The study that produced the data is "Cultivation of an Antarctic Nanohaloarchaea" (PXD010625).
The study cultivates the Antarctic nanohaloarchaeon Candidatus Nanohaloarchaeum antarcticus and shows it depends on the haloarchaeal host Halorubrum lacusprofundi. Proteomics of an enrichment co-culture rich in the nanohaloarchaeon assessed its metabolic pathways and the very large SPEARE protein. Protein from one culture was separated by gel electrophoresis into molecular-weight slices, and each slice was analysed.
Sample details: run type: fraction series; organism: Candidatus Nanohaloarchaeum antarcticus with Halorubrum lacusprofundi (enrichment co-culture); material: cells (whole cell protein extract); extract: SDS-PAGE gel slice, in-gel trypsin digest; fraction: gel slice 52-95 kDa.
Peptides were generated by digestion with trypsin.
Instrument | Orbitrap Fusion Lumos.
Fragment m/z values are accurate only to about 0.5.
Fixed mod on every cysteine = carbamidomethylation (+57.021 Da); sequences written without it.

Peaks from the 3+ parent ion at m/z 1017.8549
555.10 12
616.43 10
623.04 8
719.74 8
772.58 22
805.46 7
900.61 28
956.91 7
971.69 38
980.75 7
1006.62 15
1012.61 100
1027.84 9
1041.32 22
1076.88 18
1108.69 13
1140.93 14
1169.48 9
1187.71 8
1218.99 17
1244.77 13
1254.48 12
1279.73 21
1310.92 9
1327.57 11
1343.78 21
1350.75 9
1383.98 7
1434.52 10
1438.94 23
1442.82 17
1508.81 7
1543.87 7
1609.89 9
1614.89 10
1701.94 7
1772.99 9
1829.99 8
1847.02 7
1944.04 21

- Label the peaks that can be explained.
  616.43 y6; 900.61 y9 +QGV; 971.69 y10 +A; 1108.69 y11 +H; 555.10 y11++; 1279.73 y13 +GN; 1350.75 y14 +A; 719.74 y15++ +S; 1508.81 y16 +A; 1609.89 y17 +T; 805.46 y17++; 1327.57 y27++; 1383.98 y28++ +L; 1434.52 y29++ +T; 956.91 y29+++; 1187.71 b11; 1244.77 b12 +G; 623.04 b12++; 1343.78 b13 +V; 1442.82 b14 +V; 1543.87 b15 +T; 1614.89 b16 +A; 1701.94 b17 +S; 1772.99 b18 +A; 1829.99 b19 +G; 1944.04 b20 +N; 1041.32 b21++ +H; 1076.88 b22++ +A; 1140.93 b23++ +Q; 1169.48 b24++ +G; 1254.48 b26++ +VA; 1310.92 b27++ +L; 1847.02 y20-H2O; 772.58 y8 or b15++; 1218.99 b25++ or y25++

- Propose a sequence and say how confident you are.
  IATLSESEREAGVVTASAGNHAQGVALAADR 0.99

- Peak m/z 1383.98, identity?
  Identity of m/z 1383.98: y28++ - the last 28 residues (LSESEREAGVVTASAGNHAQGVALAADR), charge 2+.

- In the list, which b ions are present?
  b11, b12, b13, b14, b15, b16, b17, b18, b19, b20, b21, b22, b23, b24, b26 and b27.

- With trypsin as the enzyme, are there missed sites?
  The peptide has 1, after R9.

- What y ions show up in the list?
  y6, y9, y10, y11, y13, y14, y15, y16, y17, y27, y28 and y29.